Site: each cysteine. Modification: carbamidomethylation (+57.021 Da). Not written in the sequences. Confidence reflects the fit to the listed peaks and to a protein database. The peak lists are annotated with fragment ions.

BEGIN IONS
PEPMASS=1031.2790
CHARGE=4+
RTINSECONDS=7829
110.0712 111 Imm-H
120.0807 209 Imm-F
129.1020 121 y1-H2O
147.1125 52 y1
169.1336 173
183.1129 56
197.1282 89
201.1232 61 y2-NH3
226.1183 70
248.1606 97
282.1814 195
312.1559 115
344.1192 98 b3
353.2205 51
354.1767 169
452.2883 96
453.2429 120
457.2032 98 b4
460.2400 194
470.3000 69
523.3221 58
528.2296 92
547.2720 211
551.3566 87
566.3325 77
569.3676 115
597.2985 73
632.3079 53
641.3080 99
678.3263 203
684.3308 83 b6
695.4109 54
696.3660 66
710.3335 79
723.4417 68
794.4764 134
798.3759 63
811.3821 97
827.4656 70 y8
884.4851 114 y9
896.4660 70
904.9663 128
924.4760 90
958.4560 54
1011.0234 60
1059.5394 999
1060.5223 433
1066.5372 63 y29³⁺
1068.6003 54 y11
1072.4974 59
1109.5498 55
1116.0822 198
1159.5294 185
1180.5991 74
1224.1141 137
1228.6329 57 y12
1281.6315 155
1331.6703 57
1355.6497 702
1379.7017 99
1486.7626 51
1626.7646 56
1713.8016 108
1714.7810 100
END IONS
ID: (carb)-NADLQVLKPEPELVYEDLRGSVTFHCALGPEVANVAK
Match probability: 35%
Other contenders: none
Measured neutral mass: 4121.087 Da

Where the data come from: Sample species: Homo sapiens. Recorded for this sample: material: urine; method: Orbitrap Exploris 480, FAIMS 3 compensation voltages, 180 min gradient. The proteins underwent trypsin digestion. The method of fragmentation was HCD.